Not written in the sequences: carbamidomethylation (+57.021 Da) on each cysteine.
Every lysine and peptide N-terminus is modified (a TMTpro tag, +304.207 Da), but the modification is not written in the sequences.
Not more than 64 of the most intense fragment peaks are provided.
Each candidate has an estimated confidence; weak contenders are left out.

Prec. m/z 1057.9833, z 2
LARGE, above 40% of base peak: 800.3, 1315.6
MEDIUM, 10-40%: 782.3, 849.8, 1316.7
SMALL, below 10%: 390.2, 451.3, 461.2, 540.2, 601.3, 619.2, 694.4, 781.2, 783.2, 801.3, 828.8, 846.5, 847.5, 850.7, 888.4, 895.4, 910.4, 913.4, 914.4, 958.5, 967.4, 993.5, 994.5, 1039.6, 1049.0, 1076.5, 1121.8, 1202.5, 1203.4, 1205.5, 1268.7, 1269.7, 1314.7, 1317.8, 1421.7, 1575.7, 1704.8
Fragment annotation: y(5)+ 540.2 | y(7)+ 800.3 | y(8)+ 913.4 | y(10)+ 1205.5 | b(6)+ 910.4 | b(7)+ 1039.6 | b(8)+ 1202.5 | b(9)+ 1315.6 | b(11)+ 1575.7 | b(12)+ 1704.8 | y(7)-H2O+ 782.3 | y(8)-H2O+ 895.4 | parent-H2O++ 1049.0 | y(7)-H2O+ 13C 783.2 | y(7)+ 13C 801.3 | y(8)+ 13C 914.4 | b(8)+ 13C 1203.4 | b(9)+ 13C 1316.7
Sequence: DGSCSVEYIPYEAGTY
Posterior probability: 90%
Mods: only the fixed ones; Molecular formula: C87[13C]7H136N18[15N]2O33S; Precursor mass error: +2.2 ppm; Matched intensity: 80%; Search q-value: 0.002; Protein match: Filamin A (Flna, A0A8I5ZV49); Precursor neutral mass: 2113.952 Da; Specificity: one end was not made by the enzyme; Order taken from the database: D1-V6, P10-Y11, A13-Y16

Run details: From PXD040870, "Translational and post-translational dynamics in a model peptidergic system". Sampled organism(s): Rattus norvegicus. Experimental condition: strain: Sprague Dawley; material: supraoptic nucleus (neuronal cell bodies); group: treatments mixed within TMT plex: control and 48 h water deprivation; fraction: 12. Enzyme used for proteolysis: trypsin. Acquisition details: instrument Orbitrap Fusion Lumos, fragmentation CID. Expect fragment mass errors of up to 0.5 m/z.